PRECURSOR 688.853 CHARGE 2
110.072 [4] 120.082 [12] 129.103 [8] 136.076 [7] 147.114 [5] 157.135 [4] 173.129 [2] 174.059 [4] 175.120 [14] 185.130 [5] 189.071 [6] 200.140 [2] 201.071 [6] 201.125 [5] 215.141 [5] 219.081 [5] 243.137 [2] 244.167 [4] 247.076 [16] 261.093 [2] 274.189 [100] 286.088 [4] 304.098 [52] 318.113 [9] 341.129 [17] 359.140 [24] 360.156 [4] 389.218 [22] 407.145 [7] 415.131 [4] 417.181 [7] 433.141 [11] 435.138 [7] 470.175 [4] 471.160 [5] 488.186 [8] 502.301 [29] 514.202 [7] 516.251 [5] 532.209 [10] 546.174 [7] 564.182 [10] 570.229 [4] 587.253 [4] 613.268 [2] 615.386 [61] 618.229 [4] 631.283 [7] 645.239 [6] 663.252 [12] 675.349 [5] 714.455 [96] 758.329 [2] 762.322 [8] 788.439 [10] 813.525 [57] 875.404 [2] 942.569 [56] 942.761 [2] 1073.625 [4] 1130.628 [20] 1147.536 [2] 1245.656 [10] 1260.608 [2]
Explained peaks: 175.120 -> y1 | 189.071 -> internal GM | 219.081 -> a2 | 247.076 -> b2 | 261.093 -> internal ME | 274.189 -> y2 | 286.088 -> b3-18 | 304.098 -> b3 | 318.113 -> internal GME | 389.218 -> y3 | 407.145 -> a4 | 417.181 -> internal GMEV | 433.141 -> internal DGME | 435.138 -> b4 | 502.301 -> y4 | 546.174 -> b5-18 | 564.182 -> b5 | 615.386 -> y5 | 645.239 -> b6-18 | 663.252 -> b6 | 714.455 -> y6 | 762.322 -> b7 | 813.525 -> y7 | 875.404 -> b8 | 942.569 -> y8 | 1130.628 -> y10 | 1245.656 -> y11
Potential peptides:
1) MDGMEVVILDVR, 0.99
PTMs: none; Calculated monoisotopic mass: 1375.6840 Da; Share of listed intensity explained: 75%; Backbone bonds with an ion: 11 of 11; From protein: DDB1- and CUL4-associated factor 7 (DCAF7, P61962); Precursor neutral mass: 1375.691 Da

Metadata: Derived from Homo sapiens. Note that fragmentation was by HCD.